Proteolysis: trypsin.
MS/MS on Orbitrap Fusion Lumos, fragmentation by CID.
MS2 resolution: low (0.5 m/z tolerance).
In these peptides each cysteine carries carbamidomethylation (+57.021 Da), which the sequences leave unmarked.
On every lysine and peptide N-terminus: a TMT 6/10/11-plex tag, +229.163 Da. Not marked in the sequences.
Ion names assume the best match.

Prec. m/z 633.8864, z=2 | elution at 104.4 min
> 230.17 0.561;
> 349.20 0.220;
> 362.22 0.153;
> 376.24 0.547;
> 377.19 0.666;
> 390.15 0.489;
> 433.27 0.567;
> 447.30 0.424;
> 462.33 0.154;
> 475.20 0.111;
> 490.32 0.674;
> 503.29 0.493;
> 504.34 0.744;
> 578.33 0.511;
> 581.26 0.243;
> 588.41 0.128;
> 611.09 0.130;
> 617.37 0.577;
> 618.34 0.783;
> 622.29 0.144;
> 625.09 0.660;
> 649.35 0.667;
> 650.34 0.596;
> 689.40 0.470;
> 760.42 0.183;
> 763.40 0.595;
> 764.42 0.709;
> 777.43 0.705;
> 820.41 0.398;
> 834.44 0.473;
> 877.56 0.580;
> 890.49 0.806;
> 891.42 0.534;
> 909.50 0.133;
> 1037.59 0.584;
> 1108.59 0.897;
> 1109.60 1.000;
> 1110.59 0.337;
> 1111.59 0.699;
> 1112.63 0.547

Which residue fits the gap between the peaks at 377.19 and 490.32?
Difference 113.13, in line with leucine or isoleucine (L/I) (residue mass 113.08).

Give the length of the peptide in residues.
Its length is 7 residues.

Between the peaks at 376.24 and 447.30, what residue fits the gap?
The gap amounts to 71.06; the matching residue is alanine (A) at residue mass 71.04.

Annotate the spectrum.
y1 +K at 376.24 | y2 +A at 447.30 | y3 +M at 578.33 | y4 +A at 649.35 | y5 +Q at 777.43 | y6 +L at 890.49 | b1 +F at 377.19 | b2 +L at 490.32 | b3 +Q at 618.34 | b4 +A at 689.40 | b5 +M at 820.41 | y5-NH3 at 760.42 | a1 at 349.20 | a2 at 462.33 | p-H2O²⁺ at 625.09

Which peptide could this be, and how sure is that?
FLQAMAK 99%